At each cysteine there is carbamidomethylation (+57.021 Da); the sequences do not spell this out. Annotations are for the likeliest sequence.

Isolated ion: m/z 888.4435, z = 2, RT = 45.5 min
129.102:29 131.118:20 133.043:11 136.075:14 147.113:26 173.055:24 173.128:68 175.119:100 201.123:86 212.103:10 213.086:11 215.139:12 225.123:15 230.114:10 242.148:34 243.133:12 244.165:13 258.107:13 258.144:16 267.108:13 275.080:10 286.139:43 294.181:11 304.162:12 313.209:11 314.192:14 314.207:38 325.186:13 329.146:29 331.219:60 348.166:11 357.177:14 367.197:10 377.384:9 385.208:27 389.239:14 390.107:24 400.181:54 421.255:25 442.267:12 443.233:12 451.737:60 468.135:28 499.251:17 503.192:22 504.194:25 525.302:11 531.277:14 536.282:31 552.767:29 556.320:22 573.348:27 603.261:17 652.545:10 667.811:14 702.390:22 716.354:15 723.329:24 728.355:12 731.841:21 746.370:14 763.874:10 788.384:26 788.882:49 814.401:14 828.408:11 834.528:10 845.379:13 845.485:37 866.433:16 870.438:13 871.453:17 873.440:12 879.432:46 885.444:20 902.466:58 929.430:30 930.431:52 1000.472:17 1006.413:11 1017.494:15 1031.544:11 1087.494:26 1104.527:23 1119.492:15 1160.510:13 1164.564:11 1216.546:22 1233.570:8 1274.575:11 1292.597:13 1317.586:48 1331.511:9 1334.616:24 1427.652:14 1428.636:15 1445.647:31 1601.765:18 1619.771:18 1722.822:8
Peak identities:
ion	m/z
y1 +R	175.119
y2 +R	331.219
y4 +LE	573.348
y5 +E	702.390
y7 +AE	902.466
y7^2	451.737
y8 +D	1017.494
y9 +S	1104.527
y9^2	552.767
y10 +E	1233.570
y11 +T	1334.616
y11^2	667.811
y12^2 +Q	731.841
y13^2 +L	788.384
b2 +SL	201.123
b3 +L	314.207
b4 +Q	442.267
b14	1601.765
y2-18	313.209
y2-17	314.192
y3-17	443.233
y4-17	556.320
y6-17	814.401
y7-17	885.444
y8-17	1000.472
y9-17	1087.494
y10-17	1216.546
y11-17	1317.586
y12-17^2	723.329
b5-18	525.302
b13-18	1427.652
b13-17	1428.636
a2	173.128
prec-18^2	879.432
internal-QT-18	212.103
internal-EL-28	215.139
internal-EL-18	225.123
internal-QT	230.114
internal-LQ	242.148
internal-EL	243.133
y13^2 M+1	788.882
Ranked matches: {"SLLQTESDAEELERR": 0.99}
Modifications: none; Formula: C72H122N22O30; Calculated monoisotopic mass: 1774.8697 Da; Share of listed intensity explained: 52%; Residues the ladder does not order: S1-L2, A9-E10, L12-E13

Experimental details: Source species: Homo sapiens. The sample: clinical group: histologically normal; time: adult; material: CD4+ T cells; extract: basic reversed-phase peptide fractionation; method: basic reversed-phase fractionation, LTQ Orbitrap Elite; fraction: 24. Protein digestion was performed with trypsin. Fragmentation was carried out by HCD.